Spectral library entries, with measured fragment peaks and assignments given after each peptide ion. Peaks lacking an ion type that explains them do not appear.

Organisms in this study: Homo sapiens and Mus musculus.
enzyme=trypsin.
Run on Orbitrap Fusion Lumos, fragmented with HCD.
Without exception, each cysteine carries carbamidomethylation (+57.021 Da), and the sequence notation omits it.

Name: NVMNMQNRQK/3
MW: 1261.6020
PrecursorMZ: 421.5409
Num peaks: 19
147.11 193 y1
186.12 999 a2
214.12 123 b2
218.10 80 internal MN-CO
246.09 319 internal MN
402.71 239 y6^2
451.22 132 y7-NH3^2
459.73 582 y7^2
516.74 155 y8-NH3^2
525.25 846 y8^2
528.29 87 y4-NH3
545.32 276 y4
574.79 74 y9^2
656.35 174 y5-NH3
673.37 437 y5
787.39 86 y6-NH3
804.41 373 y6
901.43 131 y7-NH3
918.46 291 y7
Certainty: 0.99